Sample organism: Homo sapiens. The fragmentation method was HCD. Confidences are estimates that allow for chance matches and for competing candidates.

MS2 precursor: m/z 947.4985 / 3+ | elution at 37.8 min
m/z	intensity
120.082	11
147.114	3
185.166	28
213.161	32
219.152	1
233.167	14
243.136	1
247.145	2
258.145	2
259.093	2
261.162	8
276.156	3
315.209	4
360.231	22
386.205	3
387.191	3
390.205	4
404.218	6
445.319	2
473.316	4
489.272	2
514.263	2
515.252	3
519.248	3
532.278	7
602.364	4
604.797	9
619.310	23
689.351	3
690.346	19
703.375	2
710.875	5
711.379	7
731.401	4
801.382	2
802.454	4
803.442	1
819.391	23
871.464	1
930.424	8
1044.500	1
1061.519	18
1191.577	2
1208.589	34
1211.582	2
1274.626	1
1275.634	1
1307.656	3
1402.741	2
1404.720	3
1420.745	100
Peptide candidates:
  [Acetyl]-LRDHLLGVSDSGKIVFLEEASQQEK (prob. 0.90)
Modifications: acetylation on the N-terminus; Elemental formula: C124H202N34O42; Precursor error: +0.7 ppm; Share of listed intensity explained: 90%; Bonds covered: 11 of 24
What each peak is:
147.114  y1+
276.156  y2+
404.218  y3+
532.278  y4+
619.310  y5+
690.346  y6+
819.391  y7+
1061.519  y9+
1208.589  y10+
604.797  y10++
1307.656  y11+
803.442  y14++
258.145  y2-H2O+
386.205  y3-H2O+
387.191  y3-NH3+
514.263  y4-H2O+
515.252  y4-NH3+
801.382  y7-H2O+
930.424  y8-H2O+
1044.500  y9-NH3+
1275.634  b12-NH3+
1402.741  b13-H2O+
1420.745  parent++
185.166  int(IV-CO)
213.161  int(IV)
219.152  int(VF-CO)
233.167  int(FL-CO)
243.136  int(LE)
247.145  int(VF)
259.093  int(EE)
261.162  int(FL)
360.231  int(IVF)
390.205  int(FLE)
473.316  int(IVFL)
489.272  int(VFLE)
519.248  int(FLEE)
120.082  imm(F)